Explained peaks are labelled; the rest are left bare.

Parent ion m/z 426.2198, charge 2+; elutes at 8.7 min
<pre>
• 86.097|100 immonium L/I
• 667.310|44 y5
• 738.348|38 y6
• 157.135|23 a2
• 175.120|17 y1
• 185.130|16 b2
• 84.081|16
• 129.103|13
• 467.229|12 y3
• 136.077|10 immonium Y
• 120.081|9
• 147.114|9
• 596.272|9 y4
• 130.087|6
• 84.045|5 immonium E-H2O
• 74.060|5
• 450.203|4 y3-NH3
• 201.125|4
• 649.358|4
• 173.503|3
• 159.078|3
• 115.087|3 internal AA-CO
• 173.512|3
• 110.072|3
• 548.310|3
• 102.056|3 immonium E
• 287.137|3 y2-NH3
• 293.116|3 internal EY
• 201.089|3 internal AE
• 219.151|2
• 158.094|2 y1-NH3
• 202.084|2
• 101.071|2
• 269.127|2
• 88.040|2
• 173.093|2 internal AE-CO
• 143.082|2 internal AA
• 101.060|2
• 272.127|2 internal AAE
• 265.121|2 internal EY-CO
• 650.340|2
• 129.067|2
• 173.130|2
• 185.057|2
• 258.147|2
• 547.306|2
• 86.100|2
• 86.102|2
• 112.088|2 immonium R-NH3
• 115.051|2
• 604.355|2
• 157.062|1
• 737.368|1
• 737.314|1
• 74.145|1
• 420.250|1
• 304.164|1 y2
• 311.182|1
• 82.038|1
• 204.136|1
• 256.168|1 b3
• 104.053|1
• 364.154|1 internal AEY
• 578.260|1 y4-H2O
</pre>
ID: IAAEYER
P(correct): 99%
Other possibilities: none found
Chemical formula: C37H58N10O13
Monoisotopic mass: 850.4185 Da
Mass error: +7.7 ppm
Explained intensity: 72%
Cleavages seen: 6 of 6
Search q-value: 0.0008
Source protein: 6-phosphogluconolactonase 3 (SOL3, P38858)
Protein's organism: Saccharomyces cerevisiae
Precursor neutral mass: 850.425 Da
Residues whose order the peaks leave open: none

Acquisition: Source species: Saccharomyces cerevisiae. Conditions of this sample: method: nano C18 LC, Orbitrap Fusion DDA, label-free. Enzymatic digestion was performed using trypsin. The fragments were produced by HCD.